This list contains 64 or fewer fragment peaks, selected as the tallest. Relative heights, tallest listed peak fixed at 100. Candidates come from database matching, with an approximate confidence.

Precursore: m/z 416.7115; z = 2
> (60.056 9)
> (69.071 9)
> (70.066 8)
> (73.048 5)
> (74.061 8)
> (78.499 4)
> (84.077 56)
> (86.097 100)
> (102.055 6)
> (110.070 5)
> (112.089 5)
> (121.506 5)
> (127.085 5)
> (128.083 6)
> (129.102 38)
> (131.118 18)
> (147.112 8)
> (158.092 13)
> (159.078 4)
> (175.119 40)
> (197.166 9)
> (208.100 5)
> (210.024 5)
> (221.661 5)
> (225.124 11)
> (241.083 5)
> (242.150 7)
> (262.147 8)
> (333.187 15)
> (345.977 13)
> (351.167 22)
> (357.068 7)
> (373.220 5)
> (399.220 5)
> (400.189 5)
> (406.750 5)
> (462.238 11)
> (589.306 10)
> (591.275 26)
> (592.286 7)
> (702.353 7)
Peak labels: [(175.119, "y1"), (262.147, "y2"), (333.187, "y3"), (462.238, "y4"), (591.275, "y5"), (242.150, "b2"), (158.092, "y1-NH3"), (351.167, "y6-H2O²⁺"), (225.124, "b2-NH3"), (159.078, "internal AS"), (86.097, "immonium L/I"), (102.055, "immonium E"), (112.089, "immonium R-NH3")]
Potential peptides:
1. IQEEASR: almost certain, 99%
Modifications: none | Molecular formula: C33H57N11O14 | Calculated monoisotopic mass: 831.4086 Da | Precursor mass error: -0.2 ppm | Cleavages seen: 5 of 6 | Residues the ladder does not order: I1-Q2

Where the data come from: Organisms in this study: Streptococcus pneumoniae TIGR4 and Streptococcus pneumoniae D39. Sample details: strain: TIGR4; genotype: wild type; material: cell lysate; extract: size-exclusion fractions 4-5, >10 kDa, SDS-PAGE band. Digestion protease: trypsin. For these measurements the instrument was Q Exactive HF.